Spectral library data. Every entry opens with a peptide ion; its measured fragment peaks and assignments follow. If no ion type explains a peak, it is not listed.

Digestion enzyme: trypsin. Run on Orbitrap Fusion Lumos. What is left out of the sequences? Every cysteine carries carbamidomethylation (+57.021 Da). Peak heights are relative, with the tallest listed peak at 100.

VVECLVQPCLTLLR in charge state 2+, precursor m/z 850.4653
mz 101.071 intensity 6 Imm-Q
mz 171.149 intensity 19 a2
mz 175.119 intensity 10 y1
mz 199.144 intensity 16 b2
mz 229.118 intensity 5 internal-VE
mz 246.128 intensity 6 internal-CL-CO
mz 274.122 intensity 7 internal-CL
mz 290.080 intensity 11 internal-EC
mz 373.191 intensity 8 internal-CLV
mz 385.153 intensity 6 internal-ECL-H2O
mz 389.148 intensity 6 internal-VEC
mz 403.164 intensity 8 internal-ECL
mz 488.216 intensity 7 b4
mz 573.307 intensity 5 a5
mz 601.305 intensity 16 b5
mz 758.414 intensity 5 y6-NH3
mz 872.500 intensity 100 y7
mz 983.528 intensity 11 y8-NH3
mz 1000.555 intensity 59 y8
mz 1099.627 intensity 48 y9
mz 1212.709 intensity 19 y10
mz 1372.739 intensity 13 y11
mz 1501.772 intensity 7 y12
Probability: 99%